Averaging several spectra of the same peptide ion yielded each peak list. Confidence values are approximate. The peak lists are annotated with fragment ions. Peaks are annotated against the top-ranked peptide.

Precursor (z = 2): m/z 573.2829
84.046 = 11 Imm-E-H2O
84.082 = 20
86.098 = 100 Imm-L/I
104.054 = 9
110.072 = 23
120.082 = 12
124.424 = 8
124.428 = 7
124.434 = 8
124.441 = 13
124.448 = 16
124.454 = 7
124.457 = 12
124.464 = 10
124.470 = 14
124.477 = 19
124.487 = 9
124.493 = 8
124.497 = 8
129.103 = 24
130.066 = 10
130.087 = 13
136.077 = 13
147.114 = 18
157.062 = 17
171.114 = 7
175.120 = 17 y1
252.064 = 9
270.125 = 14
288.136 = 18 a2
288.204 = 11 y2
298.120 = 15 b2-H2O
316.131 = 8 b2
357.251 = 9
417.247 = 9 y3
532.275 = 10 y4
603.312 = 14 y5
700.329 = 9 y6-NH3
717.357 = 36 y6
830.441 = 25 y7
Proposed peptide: EWLNADELR
Confidence in the match: 99%
Modifications: none
Molecular formula: C50H76N14O17
Theoretical neutral mass: 1144.5513 Da
Explained intensity: 46%
Bonds covered: 7 of 8
Species: Escherichia coli

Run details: The origin of the sample is Escherichia coli. Peptides were fragmented with HCD.